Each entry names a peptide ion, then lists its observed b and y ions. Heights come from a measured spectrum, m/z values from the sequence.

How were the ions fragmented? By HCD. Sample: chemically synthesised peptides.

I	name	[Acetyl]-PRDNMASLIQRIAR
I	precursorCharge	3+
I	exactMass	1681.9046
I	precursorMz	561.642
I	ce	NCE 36
{175.119, 91} = y1
{246.156, 14} = y2
{258.174, 7} = y4^2
{296.172, 16} = b2
{322.204, 8} = y5^2
{328.645, 12} = b5^2
{359.240, 27} = y3
{364.163, 13} = b6^2
{378.746, 14} = y6^2
{407.679, 18} = b7^2
{411.199, 27} = b3
{435.288, 10} = y7^2
{478.804, 19} = y8^2
{514.322, 39} = y9^2
{515.341, 5} = y4
{525.242, 72} = b4
{579.842, 35} = y10^2
{636.864, 93} = y11^2
{643.400, 7} = y5
{656.282, 54} = b5
{662.843, 38} = b11^2
{694.377, 100} = y12^2
{719.385, 16} = b12^2
{727.319, 36} = b6
{754.904, 50} = b13^2
{814.351, 66} = b7
{927.435, 49} = b8
{1040.519, 11} = b9

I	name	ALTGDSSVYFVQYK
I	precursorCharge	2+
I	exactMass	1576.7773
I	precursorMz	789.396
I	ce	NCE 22
{147.113, 7} = y1
{185.128, 34} = b2
{286.176, 23} = b3
{310.176, 19} = y2
{343.198, 3} = b4
{438.235, 32} = y3
{458.225, 14} = b5
{537.303, 25} = y4
{545.257, 9} = b6
{632.289, 6} = b7
{646.812, 2} = y11^2
{684.372, 32} = y5
{697.335, 100} = y12^2
{731.357, 13} = b8
{753.877, 11} = y13^2
{847.435, 75} = y6
{894.420, 7} = b9
{946.503, 26} = y7
{1033.535, 28} = y8
{1041.489, 6} = b10
{1120.567, 29} = y9
{1140.557, 7} = b11
{1235.594, 16} = y10
{1268.616, 4} = b12
{1292.616, 41} = y11
{1393.663, 41} = y12
{1431.679, 3} = b13

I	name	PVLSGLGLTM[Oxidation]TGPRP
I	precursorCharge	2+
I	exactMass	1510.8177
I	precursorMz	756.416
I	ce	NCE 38
{116.071, 1} = y1
{197.128, 100} = b2
{310.213, 19} = b3
{369.224, 3} = y3
{397.245, 5} = b4
{426.246, 11} = y4
{454.266, 9} = b5
{527.294, 8} = y5
{567.350, 2} = b6
{624.372, 2} = b7
{674.329, 4} = y6
{775.377, 12} = y7
{888.461, 5} = y8
{945.482, 26} = y9
{1058.566, 4} = y10
{1115.588, 11} = y11
{1202.620, 21} = y12
{1315.704, 15} = y13
{1414.772, 2} = y14